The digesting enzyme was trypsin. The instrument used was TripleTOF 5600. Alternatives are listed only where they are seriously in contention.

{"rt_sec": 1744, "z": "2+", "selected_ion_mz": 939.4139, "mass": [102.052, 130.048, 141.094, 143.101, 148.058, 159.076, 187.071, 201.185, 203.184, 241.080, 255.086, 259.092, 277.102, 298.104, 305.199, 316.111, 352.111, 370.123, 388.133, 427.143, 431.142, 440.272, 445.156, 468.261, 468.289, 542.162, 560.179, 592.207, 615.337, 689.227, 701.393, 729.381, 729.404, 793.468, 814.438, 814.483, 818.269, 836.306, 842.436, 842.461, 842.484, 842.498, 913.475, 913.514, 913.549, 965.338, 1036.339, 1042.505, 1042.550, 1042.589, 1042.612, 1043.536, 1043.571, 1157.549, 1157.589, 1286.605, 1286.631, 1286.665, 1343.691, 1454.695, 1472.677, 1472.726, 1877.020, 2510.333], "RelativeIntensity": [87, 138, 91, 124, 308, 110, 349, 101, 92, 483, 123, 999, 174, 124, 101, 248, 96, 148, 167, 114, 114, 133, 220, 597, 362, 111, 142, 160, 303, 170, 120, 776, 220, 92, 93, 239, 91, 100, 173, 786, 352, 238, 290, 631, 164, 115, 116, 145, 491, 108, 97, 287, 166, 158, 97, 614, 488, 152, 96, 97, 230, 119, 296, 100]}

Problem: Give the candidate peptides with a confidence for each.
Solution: (itraq8)-YFNIAEN(deam)EGEEEE
ID confidence: 95%

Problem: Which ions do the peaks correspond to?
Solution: 130.048 = y1-H2O | 148.058 = y1 | 159.076 = internal EG-CO | 187.071 = internal EG | 259.092 = y2-H2O | 277.102 = y2 | 298.104 = internal AEN(deam)-H2O | 316.111 = internal AEN(deam) | 388.133 = y3-H2O | 431.142 = internal EN(deam)EG | 440.272 = a1 | 445.156 = internal AEN(deam)E | 592.207 = y5 | 615.337 = b2 | 701.393 = a3 | 729.381 = b3 | 818.269 = y7-H2O | 842.461 = b4 | 913.514 = b5 | 965.338 = y8 | 1036.339 = y9 | 1042.550 = b6 | 1157.589 = b7 | 1286.631 = b8 | 1454.695 = b10-H2O | 1472.677 = b10

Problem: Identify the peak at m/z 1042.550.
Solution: The peak at m/z 1042.550 belongs to b6, i.e. the first 6 residues (YFNIAE), charge 1+.

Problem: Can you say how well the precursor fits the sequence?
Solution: Calculated m/z: 939.4151; error: -1.3 ppm.

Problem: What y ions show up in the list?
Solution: y1, y2, y5, y8 and y9.

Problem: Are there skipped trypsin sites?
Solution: Zero.